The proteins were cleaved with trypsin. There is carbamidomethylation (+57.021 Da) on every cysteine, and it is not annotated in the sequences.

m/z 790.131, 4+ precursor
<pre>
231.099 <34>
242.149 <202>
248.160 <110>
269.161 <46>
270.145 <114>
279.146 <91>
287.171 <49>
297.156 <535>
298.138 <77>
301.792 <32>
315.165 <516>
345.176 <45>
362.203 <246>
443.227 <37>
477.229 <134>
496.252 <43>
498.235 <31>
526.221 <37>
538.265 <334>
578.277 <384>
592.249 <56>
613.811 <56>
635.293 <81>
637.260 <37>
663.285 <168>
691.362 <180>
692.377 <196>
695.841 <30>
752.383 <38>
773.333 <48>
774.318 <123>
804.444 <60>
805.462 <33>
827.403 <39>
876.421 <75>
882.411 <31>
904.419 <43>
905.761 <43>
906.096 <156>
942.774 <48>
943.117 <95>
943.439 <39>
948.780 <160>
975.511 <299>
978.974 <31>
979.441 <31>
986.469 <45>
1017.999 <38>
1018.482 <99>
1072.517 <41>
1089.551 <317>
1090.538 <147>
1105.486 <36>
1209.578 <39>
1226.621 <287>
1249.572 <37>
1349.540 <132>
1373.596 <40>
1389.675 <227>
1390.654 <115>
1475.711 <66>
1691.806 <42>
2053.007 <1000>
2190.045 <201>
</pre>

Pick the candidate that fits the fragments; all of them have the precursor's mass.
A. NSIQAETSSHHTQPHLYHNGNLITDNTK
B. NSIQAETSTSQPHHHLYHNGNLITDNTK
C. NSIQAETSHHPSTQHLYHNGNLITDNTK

Option C. Count of matched b and y ions: 14 for A, 14 for B and 16 for C.

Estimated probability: 99%
Assigned peaks: 231.099: int. ET, 242.149: int. IQ, 248.160: y2, 287.171: a3, 297.156: b3-H2O, 298.138: b3-NH3, 315.165: b3, 345.176: y3-NH3, 362.203: y3, 443.227: b4, 477.229: y4, 496.252: b5-H2O, 578.277: y5, 613.811: y11^2, 691.362: y6, 804.444: y7, 905.761: y24^3, 975.511: y9, 1017.999: y18-H2O^2, 1018.482: y18-NH3^2, 1072.517: y10-NH3, 1089.551: y10, 1209.578: y11-NH3, 1226.621: y11, 1373.596: b13-NH3, 1389.675: y12, 2053.007: y18, 2190.045: y19